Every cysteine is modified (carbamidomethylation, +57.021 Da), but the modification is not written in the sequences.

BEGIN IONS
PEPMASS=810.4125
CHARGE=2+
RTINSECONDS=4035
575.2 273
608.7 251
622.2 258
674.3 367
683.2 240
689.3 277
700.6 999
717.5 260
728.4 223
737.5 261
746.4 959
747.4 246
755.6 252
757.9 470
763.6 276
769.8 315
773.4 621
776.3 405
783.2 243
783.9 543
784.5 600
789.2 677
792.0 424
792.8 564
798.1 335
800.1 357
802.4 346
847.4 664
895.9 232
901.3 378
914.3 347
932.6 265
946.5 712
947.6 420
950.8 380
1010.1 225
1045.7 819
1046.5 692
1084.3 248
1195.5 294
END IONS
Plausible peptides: {"YGPWAVVTGATDGIGR": "90%"}
Modified residues: none; Elemental formula: C73H110N20O22; Mass error: +0.1 ppm; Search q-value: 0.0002; Observed mass: 1618.810 Da
Ions assigned:
- b5, 575.2
- b6, 674.3
- y7, 689.3
- y14^2+, 700.6
- y8-18, 728.4
- y8, 746.4
- y8 iso1, 747.4
- b7, 773.4
- y9, 847.4
- y10, 946.5
- y10 iso1, 947.6
- y11, 1045.7
- y11 iso1, 1046.5

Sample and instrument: The peptides result from digestion with trypsin. Fragmentation by CID. Fragments were measured at unit resolution, so match them within 0.5 m/z.